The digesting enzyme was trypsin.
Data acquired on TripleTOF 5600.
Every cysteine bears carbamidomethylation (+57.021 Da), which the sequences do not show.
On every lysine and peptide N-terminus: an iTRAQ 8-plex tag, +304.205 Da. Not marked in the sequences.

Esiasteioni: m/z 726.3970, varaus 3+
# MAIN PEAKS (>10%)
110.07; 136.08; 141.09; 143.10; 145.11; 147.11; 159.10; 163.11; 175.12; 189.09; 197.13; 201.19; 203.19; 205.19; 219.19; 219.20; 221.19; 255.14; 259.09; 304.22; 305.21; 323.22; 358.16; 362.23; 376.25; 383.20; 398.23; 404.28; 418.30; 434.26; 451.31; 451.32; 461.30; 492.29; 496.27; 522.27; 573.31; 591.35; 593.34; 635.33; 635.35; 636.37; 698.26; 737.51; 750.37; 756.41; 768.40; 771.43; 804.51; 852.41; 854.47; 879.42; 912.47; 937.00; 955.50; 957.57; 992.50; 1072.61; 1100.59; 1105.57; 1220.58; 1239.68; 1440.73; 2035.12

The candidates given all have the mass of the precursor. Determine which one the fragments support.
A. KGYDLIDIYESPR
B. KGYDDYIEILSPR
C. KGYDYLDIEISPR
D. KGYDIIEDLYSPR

D
Matches (b and y ions) = 7 for A, 5 for B, 5 for C and 10 for D.

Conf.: firm, 99%
Annotated peaks: 136.08 imm Y, 175.12 y1, 255.14 y2-NH3, 305.21 tag ion, 358.16 internal IED, 522.27 y4, 635.35 y5, 737.51 b1, 750.37 y6, 879.42 y7, 992.50 y8, 1072.61 b4, 1105.57 y9, 1440.73 y12